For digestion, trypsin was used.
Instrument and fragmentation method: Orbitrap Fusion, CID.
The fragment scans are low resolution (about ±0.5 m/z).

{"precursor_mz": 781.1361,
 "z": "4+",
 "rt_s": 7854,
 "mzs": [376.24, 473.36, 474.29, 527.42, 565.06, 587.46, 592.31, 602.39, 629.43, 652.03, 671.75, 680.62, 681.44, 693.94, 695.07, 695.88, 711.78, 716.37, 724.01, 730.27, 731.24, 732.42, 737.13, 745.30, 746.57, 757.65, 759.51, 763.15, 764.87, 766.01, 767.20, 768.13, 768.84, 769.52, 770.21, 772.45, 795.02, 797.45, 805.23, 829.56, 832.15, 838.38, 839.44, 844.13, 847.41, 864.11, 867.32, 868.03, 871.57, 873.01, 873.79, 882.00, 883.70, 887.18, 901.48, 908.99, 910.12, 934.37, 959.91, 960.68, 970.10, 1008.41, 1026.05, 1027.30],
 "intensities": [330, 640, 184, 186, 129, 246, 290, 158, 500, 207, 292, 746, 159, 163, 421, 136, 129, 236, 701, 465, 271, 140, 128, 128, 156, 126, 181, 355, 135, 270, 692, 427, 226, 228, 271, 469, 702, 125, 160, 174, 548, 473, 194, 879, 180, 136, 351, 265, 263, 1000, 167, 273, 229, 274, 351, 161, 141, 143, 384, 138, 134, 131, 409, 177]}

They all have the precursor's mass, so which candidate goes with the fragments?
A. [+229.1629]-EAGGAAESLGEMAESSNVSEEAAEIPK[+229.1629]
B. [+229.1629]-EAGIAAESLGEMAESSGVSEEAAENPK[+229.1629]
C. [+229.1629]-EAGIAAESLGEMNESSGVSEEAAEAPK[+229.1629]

B
Match counts for b and y ions: 4 for A, 14 for B and 6 for C.

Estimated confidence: very strong, 99%
Fragment matches: y1 = 376.24 | y2 = 473.36 | y2 M+1 = 474.29 | y3 = 587.46 | y10²⁺ = 652.03 | y11²⁺ = 680.62 | y4 = 716.37 | y12²⁺ = 724.01 | b13²⁺ = 730.27 | y13²⁺ = 767.20 | y5-H2O = 769.52 | b14²⁺ = 795.02 | y14²⁺ = 832.15 | b15²⁺ = 838.38 | y15²⁺ = 867.32 | b7 = 871.57 | b16-H2O²⁺ = 873.01 | b16²⁺ = 882.00 | b17-H2O²⁺ = 901.48 | b18²⁺ = 959.91 | y18²⁺ = 1026.05